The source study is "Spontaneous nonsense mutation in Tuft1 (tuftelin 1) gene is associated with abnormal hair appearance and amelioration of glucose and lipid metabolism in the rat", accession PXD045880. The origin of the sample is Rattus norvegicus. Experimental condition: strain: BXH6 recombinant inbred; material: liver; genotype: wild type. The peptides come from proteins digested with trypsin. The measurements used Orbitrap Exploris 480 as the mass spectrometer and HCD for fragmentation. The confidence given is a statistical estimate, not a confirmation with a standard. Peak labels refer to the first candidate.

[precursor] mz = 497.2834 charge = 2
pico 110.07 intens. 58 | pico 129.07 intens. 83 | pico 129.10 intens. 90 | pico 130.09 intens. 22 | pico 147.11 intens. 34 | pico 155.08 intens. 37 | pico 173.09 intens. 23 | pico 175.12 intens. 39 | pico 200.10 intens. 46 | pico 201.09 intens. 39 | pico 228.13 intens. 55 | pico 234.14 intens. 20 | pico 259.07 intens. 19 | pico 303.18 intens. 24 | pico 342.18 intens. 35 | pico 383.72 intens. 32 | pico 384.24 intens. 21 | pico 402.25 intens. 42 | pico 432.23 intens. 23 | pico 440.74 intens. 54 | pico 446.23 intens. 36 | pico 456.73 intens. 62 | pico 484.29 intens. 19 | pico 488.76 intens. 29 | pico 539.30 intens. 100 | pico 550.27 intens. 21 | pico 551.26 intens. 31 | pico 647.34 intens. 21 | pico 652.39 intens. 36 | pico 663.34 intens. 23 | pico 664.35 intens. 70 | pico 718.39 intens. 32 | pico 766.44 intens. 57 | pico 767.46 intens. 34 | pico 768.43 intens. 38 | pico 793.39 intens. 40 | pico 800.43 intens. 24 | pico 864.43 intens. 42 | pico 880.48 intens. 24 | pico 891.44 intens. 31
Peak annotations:
mz,ion
110.07,Imm-H
175.12,y1
228.13,b2
303.18,y2
342.18,b3
383.72,y6^2+
402.25,y3
432.23,y7-17^2+
440.74,y7^2+
488.76,parent-17^2+
539.30,y4
652.39,y5
766.44,y6
880.48,y7
Candidates:
  LNNLHVQR: 99%
PTMs: none
Molecular formula: C42H72N16O12
Theoretical neutral mass: 992.5516 Da
Precursor error: +0.7 ppm
Intensity explained: 39%
Measured neutral mass: 992.552 Da
Residues whose order the peaks leave open: none